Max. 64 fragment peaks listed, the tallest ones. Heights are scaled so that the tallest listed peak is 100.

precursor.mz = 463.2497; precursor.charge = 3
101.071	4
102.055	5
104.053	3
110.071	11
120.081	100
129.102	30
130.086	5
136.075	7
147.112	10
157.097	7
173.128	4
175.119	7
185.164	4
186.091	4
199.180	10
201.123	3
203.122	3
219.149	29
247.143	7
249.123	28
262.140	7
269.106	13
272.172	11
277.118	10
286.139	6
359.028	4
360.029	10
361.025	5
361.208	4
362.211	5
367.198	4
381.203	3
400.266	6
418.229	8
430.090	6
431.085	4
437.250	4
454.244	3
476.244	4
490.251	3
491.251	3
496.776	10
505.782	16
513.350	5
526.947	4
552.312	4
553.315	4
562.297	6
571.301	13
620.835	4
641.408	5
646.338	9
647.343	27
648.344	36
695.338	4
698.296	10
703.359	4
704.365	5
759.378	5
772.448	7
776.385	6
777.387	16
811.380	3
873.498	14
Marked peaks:
ion	m/z
immonium Q	101.071
immonium M	104.053
immonium H	110.071
immonium F	120.081
y1	175.119
a2	219.149
b2	247.143
b4-H2O^2	249.123
int MH	269.106
y2	272.172
y9^3	381.203
y3	400.266
y7^2	437.250
y8-H2O^2	496.776
y8^2	505.782
y4	513.350
y9-H2O^2	562.297
y9^2	571.301
y10^2	620.835
y5	641.408
y6	772.448
y7	873.498
Sequence: FVMHTMQIKPR
Match probability: 0.99
Other contenders: none found
Molecular formula: C62H102N18O14S2 | Error: +0.6 ppm | Intensity explained: 49% | Source protein: Tripeptidyl-peptidase 2 (100122357, A0A7M7IQV3)

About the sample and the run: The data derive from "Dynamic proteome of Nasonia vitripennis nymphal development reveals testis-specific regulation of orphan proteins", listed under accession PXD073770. The sample derives from Nasonia vitripennis. Digestion protease: trypsin. Measured on Q Exactive HF.